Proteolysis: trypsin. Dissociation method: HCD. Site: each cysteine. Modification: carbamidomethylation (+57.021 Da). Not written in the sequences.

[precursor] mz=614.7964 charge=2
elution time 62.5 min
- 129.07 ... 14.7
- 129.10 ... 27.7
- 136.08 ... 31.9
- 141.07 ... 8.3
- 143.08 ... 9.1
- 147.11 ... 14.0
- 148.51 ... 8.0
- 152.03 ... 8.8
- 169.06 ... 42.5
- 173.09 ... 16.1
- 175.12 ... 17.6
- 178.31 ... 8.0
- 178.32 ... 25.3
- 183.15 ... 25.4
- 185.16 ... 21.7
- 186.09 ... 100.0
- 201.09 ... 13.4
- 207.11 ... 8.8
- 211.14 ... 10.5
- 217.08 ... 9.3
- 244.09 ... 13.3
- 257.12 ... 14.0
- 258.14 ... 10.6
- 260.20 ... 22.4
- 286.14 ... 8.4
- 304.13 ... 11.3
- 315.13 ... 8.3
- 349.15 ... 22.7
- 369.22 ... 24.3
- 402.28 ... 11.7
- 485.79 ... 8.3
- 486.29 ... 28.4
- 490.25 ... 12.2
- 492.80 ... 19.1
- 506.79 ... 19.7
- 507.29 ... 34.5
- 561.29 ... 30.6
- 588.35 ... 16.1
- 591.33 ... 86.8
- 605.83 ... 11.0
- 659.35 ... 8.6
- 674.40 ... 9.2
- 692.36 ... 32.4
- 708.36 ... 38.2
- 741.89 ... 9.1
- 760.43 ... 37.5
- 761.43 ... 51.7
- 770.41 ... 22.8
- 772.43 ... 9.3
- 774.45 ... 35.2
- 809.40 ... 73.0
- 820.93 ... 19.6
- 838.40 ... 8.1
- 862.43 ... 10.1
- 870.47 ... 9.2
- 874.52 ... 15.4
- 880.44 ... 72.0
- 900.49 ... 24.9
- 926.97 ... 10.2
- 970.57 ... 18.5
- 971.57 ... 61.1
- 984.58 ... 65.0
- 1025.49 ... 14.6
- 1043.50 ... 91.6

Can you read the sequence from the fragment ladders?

Precursor record: m/z 614.7964 | charge 2+ | neutral mass 1227.578 Da.

y-ion ladder, read starting at the C-terminus, from H2O plus a proton (19.018):
y1 147.11: +128.09 = K
y2 260.20: +113.09 = L/I
y4 490.25: +230.05 = perhaps D + D
y5 561.29: +71.04 = A
y6 708.36: +147.07 = F
y7 809.40: +101.04 = T
y8 880.44: +71.04 = A
y9 1043.50: +163.06 = Y
MH+ - last y ion: 185.09 = a gap, perhaps A + N, or G + Q

b fragments, read from the N-terminus, starting with one proton (1.007):
b2 186.09: +185.08 = a gap, perhaps A + N, or G + Q
b3 349.15: +163.06 = Y

Putting the steps together: (185.08 Da)YATFA(230.05 Da)LK. This is not a full sequence. L is written for L/I.

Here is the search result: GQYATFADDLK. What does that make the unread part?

185.08 = GQ (calculated 185.080)
230.05 = DD (calculated 230.054)
The peptide's calculated mass is 1227.577 Da.

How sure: high
Peak identities: 129.10 y1-H2O+; 136.08 immonium Y; 147.11 y1+; 169.06 b2-NH3+; 186.09 b2+; 260.20 y2+; 349.15 b3+; 490.25 y4+; 561.29 y5+; 708.36 y6+; 809.40 y7+; 862.43 y8-H2O+; 880.44 y8+; 1025.49 y9-H2O+; 1043.50 y9+